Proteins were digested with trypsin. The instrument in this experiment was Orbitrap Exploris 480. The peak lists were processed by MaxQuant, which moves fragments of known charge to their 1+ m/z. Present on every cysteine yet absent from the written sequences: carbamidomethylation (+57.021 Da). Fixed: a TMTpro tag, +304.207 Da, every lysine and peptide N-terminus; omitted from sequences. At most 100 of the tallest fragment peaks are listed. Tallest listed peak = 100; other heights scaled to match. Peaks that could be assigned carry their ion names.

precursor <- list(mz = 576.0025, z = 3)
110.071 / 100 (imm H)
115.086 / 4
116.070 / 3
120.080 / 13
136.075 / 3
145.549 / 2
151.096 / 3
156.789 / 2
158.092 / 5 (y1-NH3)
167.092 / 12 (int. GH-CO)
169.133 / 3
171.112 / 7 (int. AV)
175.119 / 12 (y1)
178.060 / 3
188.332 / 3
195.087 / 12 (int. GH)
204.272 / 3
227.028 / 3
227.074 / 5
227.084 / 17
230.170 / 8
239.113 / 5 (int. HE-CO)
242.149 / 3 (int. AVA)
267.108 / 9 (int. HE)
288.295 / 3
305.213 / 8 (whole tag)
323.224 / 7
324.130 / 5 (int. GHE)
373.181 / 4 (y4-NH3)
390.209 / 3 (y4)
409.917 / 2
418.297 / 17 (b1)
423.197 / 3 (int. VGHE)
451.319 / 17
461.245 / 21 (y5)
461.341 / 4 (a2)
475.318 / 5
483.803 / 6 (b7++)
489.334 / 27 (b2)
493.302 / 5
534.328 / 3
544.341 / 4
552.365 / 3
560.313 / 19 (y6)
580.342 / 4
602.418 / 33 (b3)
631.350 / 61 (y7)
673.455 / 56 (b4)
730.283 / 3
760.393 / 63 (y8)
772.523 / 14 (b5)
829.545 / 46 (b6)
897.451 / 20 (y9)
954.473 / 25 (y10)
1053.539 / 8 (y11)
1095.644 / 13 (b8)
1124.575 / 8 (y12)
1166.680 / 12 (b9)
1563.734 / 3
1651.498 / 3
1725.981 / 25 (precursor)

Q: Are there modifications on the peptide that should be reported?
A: No, nothing to report.

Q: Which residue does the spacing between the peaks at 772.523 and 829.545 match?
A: The step is 57.022; glycine (G) has residue mass 57.021 and matches it.

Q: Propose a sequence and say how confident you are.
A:
#1 LALAVGHEAVAASGR | confident, 99%